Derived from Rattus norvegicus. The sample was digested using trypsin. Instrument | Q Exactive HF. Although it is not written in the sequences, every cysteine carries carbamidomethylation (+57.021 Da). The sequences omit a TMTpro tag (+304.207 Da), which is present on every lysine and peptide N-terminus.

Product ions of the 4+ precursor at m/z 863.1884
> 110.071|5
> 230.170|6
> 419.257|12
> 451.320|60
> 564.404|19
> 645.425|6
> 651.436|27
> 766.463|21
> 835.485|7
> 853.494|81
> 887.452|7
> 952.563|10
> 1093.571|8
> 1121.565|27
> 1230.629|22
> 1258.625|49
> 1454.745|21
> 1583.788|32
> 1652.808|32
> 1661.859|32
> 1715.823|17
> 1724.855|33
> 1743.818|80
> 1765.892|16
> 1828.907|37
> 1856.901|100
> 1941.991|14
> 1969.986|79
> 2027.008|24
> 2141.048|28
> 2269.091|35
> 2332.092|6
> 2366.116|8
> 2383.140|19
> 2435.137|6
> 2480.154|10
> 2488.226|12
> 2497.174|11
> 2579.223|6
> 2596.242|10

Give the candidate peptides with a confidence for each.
{"NPEGQGPHHPVECLIGNENNVSDSIK": "99%"}

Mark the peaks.
mz,ion
1856.90,b14+
853.49,y5+
1743.82,b13+
1969.99,b15+
451.32,y1+
1258.63,b9+
1828.91,a14+
1583.79,b12+
2141.05,b17+
651.44,y3+
1121.57,b8+
2027.01,b16+
1230.63,a9+
1454.75,b11+
766.46,y4+
564.40,y2+
1715.82,a13+
1941.99,a15+
419.26,b1+
952.56,y6+
2480.15,b20-H2O+
2366.12,b19-H2O+
1093.57,a8+
887.45,b6+
835.49,y5-H2O+
2579.22,b21-H2O+
110.07,immonium H